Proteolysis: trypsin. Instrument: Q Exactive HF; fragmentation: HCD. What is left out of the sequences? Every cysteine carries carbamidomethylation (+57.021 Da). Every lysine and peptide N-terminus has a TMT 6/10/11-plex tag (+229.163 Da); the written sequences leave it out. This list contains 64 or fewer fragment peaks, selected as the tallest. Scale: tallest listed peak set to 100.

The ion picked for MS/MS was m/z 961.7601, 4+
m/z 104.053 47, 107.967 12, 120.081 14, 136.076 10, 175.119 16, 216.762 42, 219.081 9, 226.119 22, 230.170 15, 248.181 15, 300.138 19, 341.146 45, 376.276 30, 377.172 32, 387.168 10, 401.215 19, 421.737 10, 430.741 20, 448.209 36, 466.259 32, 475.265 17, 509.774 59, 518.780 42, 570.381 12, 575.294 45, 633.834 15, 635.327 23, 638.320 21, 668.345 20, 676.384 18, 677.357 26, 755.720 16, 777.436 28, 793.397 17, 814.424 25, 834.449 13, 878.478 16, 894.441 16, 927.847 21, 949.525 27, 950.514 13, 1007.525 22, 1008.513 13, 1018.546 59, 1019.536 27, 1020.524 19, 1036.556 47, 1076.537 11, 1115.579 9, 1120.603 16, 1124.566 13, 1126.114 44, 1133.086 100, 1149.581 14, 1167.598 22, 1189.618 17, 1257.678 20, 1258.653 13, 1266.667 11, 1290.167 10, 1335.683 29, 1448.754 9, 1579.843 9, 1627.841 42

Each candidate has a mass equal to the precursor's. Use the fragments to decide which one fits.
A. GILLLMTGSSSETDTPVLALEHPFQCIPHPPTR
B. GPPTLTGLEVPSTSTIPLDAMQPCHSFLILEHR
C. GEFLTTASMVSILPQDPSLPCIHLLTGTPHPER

(C)
Ion types: b and y; matched: 1 for A, 1 for B and 22 for C.

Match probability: 99%
Identified fragments:
ion	m/z
Imm-M	104.05
Imm-F	120.08
y1	175.12
internal-SM	219.08
internal-PQ	226.12
tag ion	230.17
internal-PQD	341.15
y3	401.22
y5	635.33
internal-PQDPSL	638.32
internal-PSLPCI	668.35
b4	676.38
y12-NH3++	677.36
y20+++	755.72
b5	777.44
y7	793.40
y14++	814.42
b6	878.48
y8	894.44
b7	949.53
y9	1007.53
b8-H2O	1018.55
y18++	1020.52
b8	1036.56
y10	1120.60
y20-NH3++	1124.57
y20++	1133.09
b9-H2O	1149.58
b9	1167.60
y21++	1189.62
y11	1257.68
b10	1266.67
b11-H2O	1335.68
b12-H2O	1448.75
b13	1579.84
y14	1627.84